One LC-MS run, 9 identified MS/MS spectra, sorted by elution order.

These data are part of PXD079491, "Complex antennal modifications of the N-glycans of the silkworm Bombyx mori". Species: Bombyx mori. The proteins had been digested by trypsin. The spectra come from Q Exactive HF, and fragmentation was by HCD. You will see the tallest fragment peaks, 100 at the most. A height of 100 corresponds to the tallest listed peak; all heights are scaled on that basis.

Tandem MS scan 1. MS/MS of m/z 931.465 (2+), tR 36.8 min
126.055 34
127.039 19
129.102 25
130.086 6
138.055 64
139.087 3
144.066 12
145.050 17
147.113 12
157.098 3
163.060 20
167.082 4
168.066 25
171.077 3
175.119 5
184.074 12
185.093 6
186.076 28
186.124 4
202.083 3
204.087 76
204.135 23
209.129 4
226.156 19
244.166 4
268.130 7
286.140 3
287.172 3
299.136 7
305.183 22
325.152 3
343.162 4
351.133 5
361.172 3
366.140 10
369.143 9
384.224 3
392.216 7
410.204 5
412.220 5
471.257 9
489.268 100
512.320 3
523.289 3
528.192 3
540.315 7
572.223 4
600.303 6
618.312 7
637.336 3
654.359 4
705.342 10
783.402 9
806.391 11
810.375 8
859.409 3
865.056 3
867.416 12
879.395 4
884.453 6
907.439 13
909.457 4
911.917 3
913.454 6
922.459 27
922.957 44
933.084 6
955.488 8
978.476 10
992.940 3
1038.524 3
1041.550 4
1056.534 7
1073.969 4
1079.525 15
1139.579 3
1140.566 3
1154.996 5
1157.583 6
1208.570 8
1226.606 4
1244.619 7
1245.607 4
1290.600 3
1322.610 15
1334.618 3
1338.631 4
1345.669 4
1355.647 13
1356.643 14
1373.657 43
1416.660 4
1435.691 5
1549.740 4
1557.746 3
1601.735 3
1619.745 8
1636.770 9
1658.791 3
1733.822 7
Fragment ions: y1+ at 147.113; y2+ at 204.135; y3+ at 305.183; y4+ at 392.216; y5+ at 489.268; y6+ at 618.312; y7+ at 705.342; y8+ at 806.391; y9+ at 907.439; y10+ at 978.476; y11+ at 1079.525; y12+ at 1208.570; y13+ at 1322.610; y14+ at 1435.691; y15+ at 1549.740; y16+ at 1636.770; y17+ at 1733.822; y17++ at 867.416; b2+ at 226.156; b5+ at 540.315; b6+ at 654.359; b7+ at 783.402; b8+ at 884.453; b9+ at 955.488; b10+ at 1056.534; b11+ at 1157.583; b12+ at 1244.619; b13+ at 1373.657; b15+ at 1557.746; b16+ at 1658.791; y1-H2O+ at 129.102; y1-NH3+ at 130.086; y2-H2O+ at 186.124; y3-H2O+ at 287.172; y5-H2O+ at 471.257; y6-H2O+ at 600.303; y16-NH3+ at 1619.745; y16-NH3++ at 810.375; b2-NH3+ at 209.129; b4-NH3+ at 410.204; b5-NH3+ at 523.289; b6-NH3+ at 637.336; b10-H2O+ at 1038.524; b11-H2O+ at 1139.579; b11-NH3+ at 1140.566; b12-H2O+ at 1226.606; b13-H2O+ at 1355.647; b13-NH3+ at 1356.643; a5+ at 512.320; a13+ at 1345.669; p-H2O++ at 922.459; p-NH3++ at 922.957; int PS-CO at 157.098; int PS-H2O at 167.082; int SN-H2O at 184.074; int PS at 185.093; int SN at 202.083; int PST-H2O at 268.130; int PST at 286.140; int PSN at 299.136; int PSTG at 343.162; int ATTS at 361.172; int PSNL at 412.220
Proposed sequence: KPSNLNETATTSEPSTGK [confident, 99%]
Monoisotopic mass: 1860.9065 Da
Share of listed intensity explained: 62%

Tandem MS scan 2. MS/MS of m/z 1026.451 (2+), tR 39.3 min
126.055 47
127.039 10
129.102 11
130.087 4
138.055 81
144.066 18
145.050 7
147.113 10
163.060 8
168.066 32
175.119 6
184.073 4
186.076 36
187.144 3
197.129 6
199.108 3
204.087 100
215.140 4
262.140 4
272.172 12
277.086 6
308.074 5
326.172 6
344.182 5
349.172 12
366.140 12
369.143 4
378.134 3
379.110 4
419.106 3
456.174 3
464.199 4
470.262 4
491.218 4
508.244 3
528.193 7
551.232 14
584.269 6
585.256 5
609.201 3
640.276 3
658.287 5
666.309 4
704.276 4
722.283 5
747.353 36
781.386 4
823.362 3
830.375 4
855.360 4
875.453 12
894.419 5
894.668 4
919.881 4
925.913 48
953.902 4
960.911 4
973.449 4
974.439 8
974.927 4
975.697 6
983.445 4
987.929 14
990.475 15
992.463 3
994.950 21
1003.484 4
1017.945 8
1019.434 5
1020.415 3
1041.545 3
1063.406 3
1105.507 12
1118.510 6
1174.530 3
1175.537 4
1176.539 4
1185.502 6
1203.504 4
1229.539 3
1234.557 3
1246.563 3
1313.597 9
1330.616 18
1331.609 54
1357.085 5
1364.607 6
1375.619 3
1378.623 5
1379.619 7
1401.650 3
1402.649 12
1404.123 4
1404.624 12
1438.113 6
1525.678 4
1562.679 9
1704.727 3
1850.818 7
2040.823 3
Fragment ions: y1+ at 147.113; y2+ at 262.140; y3+ at 349.172; y4+ at 464.199; y5+ at 551.232; y7+ at 747.353; y8+ at 875.453; y9+ at 990.475; y12+ at 1330.616; y13+ at 1401.650; b2+ at 215.140; b3+ at 344.182; b4+ at 491.218; b6+ at 722.283; y1-H2O+ at 129.102; y1-NH3+ at 130.087; y9-NH3+ at 973.449; y12-NH3+ at 1313.597; y17-H2O++ at 960.911; b2-H2O+ at 197.129; b3-H2O+ at 326.172; b6-CH4SO+ at 658.287; b6-H2O+ at 704.276; a2+ at 187.144; p-NH3++ at 1017.945
Proposed sequence: LTEM(ox)C(cam)APENDKPVSDSDK [confident, 99%]
Monoisotopic mass: 2050.8823 Da
Share of listed intensity explained: 21%
From protein: Odorant binding protein (fmxg2I3, C0SQ80)

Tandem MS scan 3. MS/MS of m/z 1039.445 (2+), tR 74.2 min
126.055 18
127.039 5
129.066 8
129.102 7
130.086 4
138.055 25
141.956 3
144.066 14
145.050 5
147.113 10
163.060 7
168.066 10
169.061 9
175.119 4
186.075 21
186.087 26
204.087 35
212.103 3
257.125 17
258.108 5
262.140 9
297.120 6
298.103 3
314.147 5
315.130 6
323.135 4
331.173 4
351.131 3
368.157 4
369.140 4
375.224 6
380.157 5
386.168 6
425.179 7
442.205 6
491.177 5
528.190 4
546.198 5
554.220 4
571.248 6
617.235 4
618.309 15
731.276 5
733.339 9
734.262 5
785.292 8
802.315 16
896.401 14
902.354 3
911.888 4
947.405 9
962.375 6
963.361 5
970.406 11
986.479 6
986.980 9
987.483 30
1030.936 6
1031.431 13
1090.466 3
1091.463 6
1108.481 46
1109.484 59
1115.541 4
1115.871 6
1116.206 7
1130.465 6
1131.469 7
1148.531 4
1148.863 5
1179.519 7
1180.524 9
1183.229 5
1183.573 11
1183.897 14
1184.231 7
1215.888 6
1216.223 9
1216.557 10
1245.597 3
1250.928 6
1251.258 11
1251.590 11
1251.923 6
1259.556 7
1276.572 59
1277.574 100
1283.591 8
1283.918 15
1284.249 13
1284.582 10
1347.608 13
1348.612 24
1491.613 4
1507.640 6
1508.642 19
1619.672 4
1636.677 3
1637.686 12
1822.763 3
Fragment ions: y1+ at 147.113; y2+ at 262.140; y3+ at 375.224; y5+ at 618.309; y6+ at 733.339; y7+ at 896.401; y9+ at 1108.481; y10+ at 1179.519; y11+ at 1276.572; y12+ at 1347.608; y13+ at 1507.640; y14+ at 1636.677; b2+ at 186.087; b3+ at 257.125; b4+ at 314.147; b5+ at 442.205; b6+ at 571.248; b7+ at 731.276; b8+ at 802.315; b10+ at 970.406; y1-H2O+ at 129.102; y1-NH3+ at 130.086; y9-H2O+ at 1090.466; y9-NH3+ at 1091.463; y11-NH3+ at 1259.556; b2-NH3+ at 169.061; b4-NH3+ at 297.120; b5-NH3+ at 425.179; b6-NH3+ at 554.220; b8-NH3+ at 785.292; p-NH3++ at 1030.936; int GQE at 315.130; int AGQE at 386.168; int PDYD at 491.177; int PDYDNE at 734.262; p-NH3++ M+1 at 1031.431; y9+ M+1 at 1109.484; y10+ M+1 at 1180.524
Proposed sequence: GQAGQEC(cam)APAPDYDNELDK [confident, 99%]
Monoisotopic mass: 2076.8695 Da
Share of listed intensity explained: 42%

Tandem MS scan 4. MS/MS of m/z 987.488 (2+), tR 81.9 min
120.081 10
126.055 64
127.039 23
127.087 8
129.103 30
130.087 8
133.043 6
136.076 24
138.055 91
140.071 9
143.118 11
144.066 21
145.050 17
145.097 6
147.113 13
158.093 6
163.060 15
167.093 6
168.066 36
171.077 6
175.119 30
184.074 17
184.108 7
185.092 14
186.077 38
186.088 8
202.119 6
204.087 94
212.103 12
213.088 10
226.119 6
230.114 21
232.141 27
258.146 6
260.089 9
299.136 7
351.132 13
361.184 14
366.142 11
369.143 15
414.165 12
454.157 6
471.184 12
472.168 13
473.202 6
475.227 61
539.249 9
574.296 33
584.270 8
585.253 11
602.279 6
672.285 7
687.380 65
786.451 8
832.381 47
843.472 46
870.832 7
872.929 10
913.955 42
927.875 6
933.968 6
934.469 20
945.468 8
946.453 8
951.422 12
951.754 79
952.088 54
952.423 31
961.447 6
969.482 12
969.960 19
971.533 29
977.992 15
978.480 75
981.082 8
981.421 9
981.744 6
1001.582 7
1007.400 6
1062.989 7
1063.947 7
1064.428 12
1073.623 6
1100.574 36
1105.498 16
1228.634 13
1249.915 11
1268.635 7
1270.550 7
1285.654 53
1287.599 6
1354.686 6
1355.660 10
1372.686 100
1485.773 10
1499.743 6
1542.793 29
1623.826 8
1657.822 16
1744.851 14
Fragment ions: y1+ at 175.119; y11+ at 1287.599; y14+ at 1657.822; y15+ at 1744.851; y15++ at 872.929; b3+ at 230.114; b6+ at 574.296; b7+ at 687.380; y1-NH3+ at 158.093; y10-NH3++ at 585.253; y11-NH3+ at 1270.550; b3-H2O+ at 212.103; b4-H2O+ at 299.136; a3+ at 202.119; p-H2O++ at 978.480
Proposed sequence: AASSTRLTHQEANTMAER [fairly confident, 90%]
Monoisotopic mass: 1972.9385 Da
Share of listed intensity explained: 16%

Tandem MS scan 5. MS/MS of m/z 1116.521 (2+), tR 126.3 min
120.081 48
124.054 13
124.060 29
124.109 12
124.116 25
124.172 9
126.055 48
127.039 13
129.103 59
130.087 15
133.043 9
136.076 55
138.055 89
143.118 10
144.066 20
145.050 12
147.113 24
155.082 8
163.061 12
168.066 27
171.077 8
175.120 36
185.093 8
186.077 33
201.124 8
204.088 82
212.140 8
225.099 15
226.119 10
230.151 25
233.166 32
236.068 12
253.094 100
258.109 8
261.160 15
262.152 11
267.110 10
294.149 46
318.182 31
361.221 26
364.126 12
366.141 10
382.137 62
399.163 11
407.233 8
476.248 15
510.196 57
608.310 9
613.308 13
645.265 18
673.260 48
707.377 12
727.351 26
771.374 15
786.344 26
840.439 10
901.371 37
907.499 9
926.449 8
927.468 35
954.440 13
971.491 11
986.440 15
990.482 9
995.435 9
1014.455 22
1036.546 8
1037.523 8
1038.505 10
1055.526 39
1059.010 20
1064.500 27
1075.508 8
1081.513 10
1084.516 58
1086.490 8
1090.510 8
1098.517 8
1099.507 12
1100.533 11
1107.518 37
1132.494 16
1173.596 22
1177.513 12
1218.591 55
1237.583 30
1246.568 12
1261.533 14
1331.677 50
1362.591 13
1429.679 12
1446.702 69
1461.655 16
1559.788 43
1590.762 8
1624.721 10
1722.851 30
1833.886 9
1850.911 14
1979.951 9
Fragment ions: y1+ at 175.120; y2+ at 262.152; y3+ at 361.221; y4+ at 476.248; y5+ at 613.308; y6+ at 727.351; y7+ at 840.439; y8+ at 927.468; y9+ at 1055.526; y10+ at 1218.591; y11+ at 1331.677; y12+ at 1446.702; y13+ at 1559.788; y14+ at 1722.851; y15+ at 1850.911; y16+ at 1979.951; y16++ at 990.482; y17++ at 1059.010; b2+ at 253.094; b3+ at 382.137; b4+ at 510.196; b5+ at 673.260; b6+ at 786.344; b7+ at 901.371; b8+ at 1014.455; b9+ at 1177.513; y9-H2O+ at 1037.523; y9-NH3+ at 1038.505; y12-NH3+ at 1429.679; y15-NH3+ at 1833.886; b3-H2O+ at 364.126; a2+ at 225.099; a5+ at 645.265; p-H2O++ at 1107.518; int SI at 201.124; int EQ at 258.109; int HE at 267.110; imm. Y at 136.076
Proposed sequence: DHEQYIDLYQSINHDVSR [confident, 99%]
Monoisotopic mass: 2231.0243 Da
Share of listed intensity explained: 47%

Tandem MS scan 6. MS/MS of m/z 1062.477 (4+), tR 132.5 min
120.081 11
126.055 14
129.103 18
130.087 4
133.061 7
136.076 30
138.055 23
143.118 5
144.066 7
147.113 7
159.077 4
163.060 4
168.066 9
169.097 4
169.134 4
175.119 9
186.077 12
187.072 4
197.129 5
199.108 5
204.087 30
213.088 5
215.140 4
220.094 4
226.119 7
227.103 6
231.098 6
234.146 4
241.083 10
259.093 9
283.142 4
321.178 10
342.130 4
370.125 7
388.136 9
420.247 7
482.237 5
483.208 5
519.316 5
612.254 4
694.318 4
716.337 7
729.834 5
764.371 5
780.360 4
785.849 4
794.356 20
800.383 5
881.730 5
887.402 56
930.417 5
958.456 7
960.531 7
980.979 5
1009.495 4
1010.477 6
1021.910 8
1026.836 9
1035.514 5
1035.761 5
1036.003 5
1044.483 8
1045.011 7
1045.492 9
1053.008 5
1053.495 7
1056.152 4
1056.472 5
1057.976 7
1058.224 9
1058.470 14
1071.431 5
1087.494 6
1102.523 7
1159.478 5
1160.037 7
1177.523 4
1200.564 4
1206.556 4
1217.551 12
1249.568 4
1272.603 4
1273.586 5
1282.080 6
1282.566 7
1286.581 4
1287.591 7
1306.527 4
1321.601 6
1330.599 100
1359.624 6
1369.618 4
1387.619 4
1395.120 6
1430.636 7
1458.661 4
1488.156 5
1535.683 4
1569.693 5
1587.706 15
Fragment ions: y1+ at 147.113; y2+ at 234.146; y3+ at 321.178; y4+ at 420.247; y5+ at 519.316; y17++ at 980.979; y18++ at 1045.011; y19++ at 1102.523; y20++ at 1160.037; y21++ at 1217.551; y22++ at 1282.080; y23++ at 1330.599; y23+++ at 887.402; y24++ at 1395.120; y24+++ at 930.417; y25++ at 1430.636; y26++ at 1488.156; y32+++ at 1206.556; y33+++ at 1249.568; b2+ at 259.093; b3+ at 388.136; b11+ at 1272.603; b12+ at 1387.619; b12++ at 694.318; b13+ at 1458.661; b13++ at 729.834; b14+ at 1587.706; b14++ at 794.356; y1-H2O+ at 129.103; y1-NH3+ at 130.087; y18-H2O++ at 1036.003; y23-H2O++ at 1321.601; y27-H2O++ at 1535.683; b2-H2O+ at 241.083; b3-H2O+ at 370.125; b4-H2O+ at 483.208; b5-H2O+ at 612.254; b12-H2O+ at 1369.618; b14-H2O+ at 1569.693; b14-NH3++ at 785.849; b19-NH3++ at 1071.431; a2+ at 231.098; a12+ at 1359.624; p-H2O++++ at 1057.976; p-NH3++++ at 1058.224; int SA at 159.077; int DA at 187.072; int EP-CO at 199.108; int EP at 227.103; int PED at 342.130; p-NH3++++ M+1 at 1058.470
Proposed sequence: EEEIESAKENLDAEPEDDDQNEENRLEEAEEVVVSSK [confident, 99%]
Monoisotopic mass: 4245.8681 Da
Share of listed intensity explained: 57%

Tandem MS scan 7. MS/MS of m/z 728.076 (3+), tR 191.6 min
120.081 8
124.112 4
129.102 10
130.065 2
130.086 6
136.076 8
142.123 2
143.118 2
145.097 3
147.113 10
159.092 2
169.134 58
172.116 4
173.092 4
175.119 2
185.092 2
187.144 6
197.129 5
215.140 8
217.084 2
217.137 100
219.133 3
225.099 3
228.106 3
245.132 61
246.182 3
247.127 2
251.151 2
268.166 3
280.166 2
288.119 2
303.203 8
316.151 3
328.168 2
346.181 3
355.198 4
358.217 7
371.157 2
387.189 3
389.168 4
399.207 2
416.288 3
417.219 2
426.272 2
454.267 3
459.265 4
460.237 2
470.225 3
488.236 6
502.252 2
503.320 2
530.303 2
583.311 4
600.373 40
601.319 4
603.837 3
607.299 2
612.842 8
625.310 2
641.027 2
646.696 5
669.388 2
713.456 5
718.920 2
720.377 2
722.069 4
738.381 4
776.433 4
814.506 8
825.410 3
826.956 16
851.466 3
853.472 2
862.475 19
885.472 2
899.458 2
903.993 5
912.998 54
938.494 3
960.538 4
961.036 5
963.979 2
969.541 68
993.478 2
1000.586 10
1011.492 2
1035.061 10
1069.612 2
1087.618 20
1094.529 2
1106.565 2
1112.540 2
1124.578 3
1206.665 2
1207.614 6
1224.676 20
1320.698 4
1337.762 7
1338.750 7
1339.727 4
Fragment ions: y1+ at 147.113; y2+ at 246.182; y3+ at 303.203; y4+ at 416.288; y5+ at 503.320; y6+ at 600.373; y7+ at 713.456; y8+ at 814.506; y9+ at 1000.586; y10+ at 1087.618; y11+ at 1224.676; y11++ at 612.842; y12+ at 1337.762; y12++ at 669.388; y13++ at 718.920; y14++ at 776.433; y15++ at 826.956; y16++ at 862.475; y17++ at 912.998; y18++ at 969.541; y18+++ at 646.696; y19++ at 1035.061; b2+ at 245.132; b3+ at 358.217; b4+ at 459.265; b5+ at 530.303; y1-H2O+ at 129.102; y1-NH3+ at 130.086; y10-H2O+ at 1069.612; y11-H2O+ at 1206.665; y11-H2O++ at 603.837; y16-H2O++ at 853.472; y17-H2O++ at 903.993; y18-H2O++ at 960.538; y18-NH3++ at 961.036; a2+ at 217.137; p-H2O+++ at 722.069; int TA-CO at 145.097; int TA at 173.092; int PS at 185.092; int IT-CO at 187.144; int IT-H2O at 197.129; int IT at 215.140; int TD at 217.084; int HS at 225.099; int IH at 251.151; int ATD at 288.119; int TDV at 316.151; int MIT-H2O at 328.168; int MIT at 346.181; int PSLG at 355.198; int ATDV at 387.189; int TATD at 389.168; int MITA at 417.219; int PSLGV at 454.267; imm. W at 159.092
Proposed sequence: IMITATDVIHSWTIPSLGVK [confident, 99%]
Monoisotopic mass: 2181.1868 Da
Share of listed intensity explained: 76%

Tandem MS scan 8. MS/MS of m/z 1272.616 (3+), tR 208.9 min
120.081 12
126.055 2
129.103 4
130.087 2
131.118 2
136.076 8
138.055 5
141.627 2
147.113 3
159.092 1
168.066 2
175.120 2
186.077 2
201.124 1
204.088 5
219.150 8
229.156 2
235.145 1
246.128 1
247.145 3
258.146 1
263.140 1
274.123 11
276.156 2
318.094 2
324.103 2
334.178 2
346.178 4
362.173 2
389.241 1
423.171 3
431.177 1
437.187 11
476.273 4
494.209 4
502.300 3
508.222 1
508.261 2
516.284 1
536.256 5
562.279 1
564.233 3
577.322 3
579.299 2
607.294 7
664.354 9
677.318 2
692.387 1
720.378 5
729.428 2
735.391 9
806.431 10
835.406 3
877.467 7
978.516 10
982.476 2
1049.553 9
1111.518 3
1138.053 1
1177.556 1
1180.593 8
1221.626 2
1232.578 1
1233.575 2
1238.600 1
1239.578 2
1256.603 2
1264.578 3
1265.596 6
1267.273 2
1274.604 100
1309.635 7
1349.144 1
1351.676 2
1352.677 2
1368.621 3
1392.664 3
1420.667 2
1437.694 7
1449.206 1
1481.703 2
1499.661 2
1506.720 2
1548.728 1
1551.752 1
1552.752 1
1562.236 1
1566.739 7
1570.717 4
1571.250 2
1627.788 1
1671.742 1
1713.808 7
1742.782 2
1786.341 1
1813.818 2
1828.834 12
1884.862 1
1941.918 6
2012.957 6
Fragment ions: y1+ at 147.113; y4+ at 502.300; y6+ at 729.428; y11+ at 1351.676; y13+ at 1551.752; b2+ at 247.145; b3+ at 362.173; b5+ at 564.233; b6+ at 677.318; y1-H2O+ at 129.103; y1-NH3+ at 130.087; b9-H2O++ at 508.261; a2+ at 219.150; a3+ at 334.178; imm. F at 120.081; imm. Y at 136.076; y11+ M+1 at 1352.677; y13+ M+1 at 1552.752
Proposed sequence: FVDSDIKDLSTELC(cam)YHVELAEGC(cam)EYLNINQIK [fairly confident, 90%]
Monoisotopic mass: 3814.8070 Da
Share of listed intensity explained: 14%
From protein: Phosphoribosylformylglycinamidine synthase (A0A8R1WNH8)

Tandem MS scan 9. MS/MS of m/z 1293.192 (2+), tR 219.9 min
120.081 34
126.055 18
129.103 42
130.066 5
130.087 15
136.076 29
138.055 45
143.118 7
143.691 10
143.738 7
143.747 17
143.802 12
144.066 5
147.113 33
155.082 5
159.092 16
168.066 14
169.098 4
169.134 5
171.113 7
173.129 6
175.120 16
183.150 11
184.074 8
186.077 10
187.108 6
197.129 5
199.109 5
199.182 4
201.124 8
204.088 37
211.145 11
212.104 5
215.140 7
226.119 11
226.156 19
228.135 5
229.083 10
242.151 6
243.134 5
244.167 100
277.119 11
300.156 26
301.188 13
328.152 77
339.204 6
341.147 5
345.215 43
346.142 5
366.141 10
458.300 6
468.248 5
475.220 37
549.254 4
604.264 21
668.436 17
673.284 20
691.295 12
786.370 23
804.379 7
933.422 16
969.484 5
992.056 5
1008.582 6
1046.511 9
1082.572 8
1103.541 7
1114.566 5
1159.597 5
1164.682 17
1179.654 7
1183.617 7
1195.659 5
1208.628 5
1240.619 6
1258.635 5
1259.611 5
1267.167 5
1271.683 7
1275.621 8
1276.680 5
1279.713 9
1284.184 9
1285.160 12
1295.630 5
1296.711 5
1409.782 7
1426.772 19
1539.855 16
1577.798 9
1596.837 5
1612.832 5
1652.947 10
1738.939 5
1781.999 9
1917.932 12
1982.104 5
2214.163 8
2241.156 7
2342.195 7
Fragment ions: y1+ at 147.113; y2+ at 244.167; y3+ at 345.215; y4+ at 458.300; y6+ at 668.436; y9+ at 1008.582; y10+ at 1164.682; y11+ at 1279.713; y12+ at 1426.772; y13+ at 1539.855; y14+ at 1652.947; y15+ at 1781.999; y17+ at 1982.104; b2+ at 229.083; b3+ at 328.152; b4+ at 475.220; b5+ at 604.264; b6+ at 691.295; b7+ at 804.379; b8+ at 933.422; b9+ at 1046.511; b10+ at 1159.597; b13+ at 1577.798; b16+ at 1917.932; b19+ at 2241.156; b20+ at 2342.195; y1-H2O+ at 129.103; y1-NH3+ at 130.087; y2-H2O+ at 226.156; b6-H2O+ at 673.284; b7-H2O+ at 786.370; a3+ at 300.156; p-H2O++ at 1284.184; int TP-CO at 171.113; int SL-CO at 173.129; int PL-CO at 183.150; int IT-H2O at 197.129; int TP at 199.109; int SL at 201.124; int PL at 211.145; int PN at 212.104; int IT at 215.140; int LE at 243.134; int FE at 277.119; int PNE at 341.147; imm. F at 120.081
Proposed sequence: (ac)-ADVFESLELLFDRPNEPLITPK [confident, 99%]
Monoisotopic mass: 2584.3425 Da
Share of listed intensity explained: 62%